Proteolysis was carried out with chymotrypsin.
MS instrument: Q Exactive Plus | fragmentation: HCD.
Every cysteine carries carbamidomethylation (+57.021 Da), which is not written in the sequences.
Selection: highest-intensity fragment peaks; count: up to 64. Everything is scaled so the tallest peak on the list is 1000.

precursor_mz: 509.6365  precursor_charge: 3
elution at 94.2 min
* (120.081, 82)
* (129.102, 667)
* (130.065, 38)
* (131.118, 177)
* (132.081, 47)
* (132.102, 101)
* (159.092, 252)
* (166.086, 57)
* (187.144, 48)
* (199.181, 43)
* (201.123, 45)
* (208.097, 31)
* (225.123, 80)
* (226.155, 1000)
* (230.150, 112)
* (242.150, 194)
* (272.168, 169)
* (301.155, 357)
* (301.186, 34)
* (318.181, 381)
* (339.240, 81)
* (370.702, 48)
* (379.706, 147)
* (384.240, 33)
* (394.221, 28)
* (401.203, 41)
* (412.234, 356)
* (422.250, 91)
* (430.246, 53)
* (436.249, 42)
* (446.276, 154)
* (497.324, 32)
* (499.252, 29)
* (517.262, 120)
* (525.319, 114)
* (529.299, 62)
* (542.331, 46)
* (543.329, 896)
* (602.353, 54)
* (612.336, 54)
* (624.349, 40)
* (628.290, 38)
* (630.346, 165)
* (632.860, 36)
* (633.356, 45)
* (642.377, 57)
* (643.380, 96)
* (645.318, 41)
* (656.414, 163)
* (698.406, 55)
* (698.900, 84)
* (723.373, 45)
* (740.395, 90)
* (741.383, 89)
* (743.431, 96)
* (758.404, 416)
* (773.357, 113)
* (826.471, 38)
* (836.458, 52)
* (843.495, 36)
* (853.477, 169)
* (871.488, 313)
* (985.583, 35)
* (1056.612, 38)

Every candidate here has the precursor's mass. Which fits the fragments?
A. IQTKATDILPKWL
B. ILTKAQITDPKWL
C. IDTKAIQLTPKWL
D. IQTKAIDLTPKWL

IQTKATDILPKWL (A). b and y ions matched to peaks: 15 for A, 6 for B, 8 for C and 11 for D.

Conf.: confident, 99%
Fragment ions: {"y1": 132.102, "imm(W)": 159.092, "b2-NH3": 225.123, "internal PK": 226.155, "internal TK": 230.150, "b2": 242.150, "y4++": 272.168, "internal TKA": 301.186, "y2": 318.181, "internal LPK": 339.240, "b7-H2O++": 370.702, "b7++": 379.706, "internal ATDI": 401.203, "internal PKW": 412.234, "b8++": 436.249, "y3": 446.276, "y4-H2O": 525.319, "b5": 542.331, "y4": 543.329, "b6": 643.380, "y5": 656.414, "b12++": 698.406, "y12-NH3++": 698.900, "b7-H2O": 740.395, "b7-NH3": 741.383, "b7": 758.404, "a8": 843.495, "b8-H2O": 853.477, "b8": 871.488, "y9": 1056.612}